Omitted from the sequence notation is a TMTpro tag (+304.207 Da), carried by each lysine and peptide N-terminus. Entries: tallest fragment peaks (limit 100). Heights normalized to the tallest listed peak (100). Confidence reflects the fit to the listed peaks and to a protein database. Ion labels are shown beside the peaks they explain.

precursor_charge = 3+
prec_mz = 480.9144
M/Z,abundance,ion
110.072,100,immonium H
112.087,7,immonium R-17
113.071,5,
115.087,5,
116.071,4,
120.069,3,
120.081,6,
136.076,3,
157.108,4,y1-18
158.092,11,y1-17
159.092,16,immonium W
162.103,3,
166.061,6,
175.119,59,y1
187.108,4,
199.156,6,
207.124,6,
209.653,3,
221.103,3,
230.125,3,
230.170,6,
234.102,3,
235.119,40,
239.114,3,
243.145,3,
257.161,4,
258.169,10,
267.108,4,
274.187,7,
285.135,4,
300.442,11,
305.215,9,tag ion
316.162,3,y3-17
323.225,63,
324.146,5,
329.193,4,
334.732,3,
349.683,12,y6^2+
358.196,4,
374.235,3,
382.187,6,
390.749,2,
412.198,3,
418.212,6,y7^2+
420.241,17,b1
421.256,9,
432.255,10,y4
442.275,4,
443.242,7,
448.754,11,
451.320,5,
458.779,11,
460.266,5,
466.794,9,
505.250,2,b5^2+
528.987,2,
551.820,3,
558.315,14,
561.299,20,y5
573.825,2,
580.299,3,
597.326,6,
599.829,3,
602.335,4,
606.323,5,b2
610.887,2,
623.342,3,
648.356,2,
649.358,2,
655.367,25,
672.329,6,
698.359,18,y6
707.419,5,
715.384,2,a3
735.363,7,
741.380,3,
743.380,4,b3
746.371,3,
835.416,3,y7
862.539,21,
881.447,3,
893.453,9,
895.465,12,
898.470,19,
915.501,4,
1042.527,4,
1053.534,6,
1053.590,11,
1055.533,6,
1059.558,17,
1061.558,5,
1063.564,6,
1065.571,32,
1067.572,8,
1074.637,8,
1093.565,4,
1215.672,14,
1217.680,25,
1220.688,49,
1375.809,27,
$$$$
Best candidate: DWHHEVSAR 98%
Chemical formula: C57[13C]7H94N18[15N]2O18
Mass error: -1.2 ppm
Explained intensity: 31%
Bonds covered: 6 of 8
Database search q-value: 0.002
Observed mass: 1439.721 Da
Order taken from the database: V6-A8

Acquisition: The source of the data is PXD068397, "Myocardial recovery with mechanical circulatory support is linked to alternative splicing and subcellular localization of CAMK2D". The specimen is from Homo sapiens. Proteins were digested with trypsin. Instrument of acquisition: Q Exactive HF-X. Peaks come from MaxQuant's processed lists, in which most multiply charged fragments are given as 1+.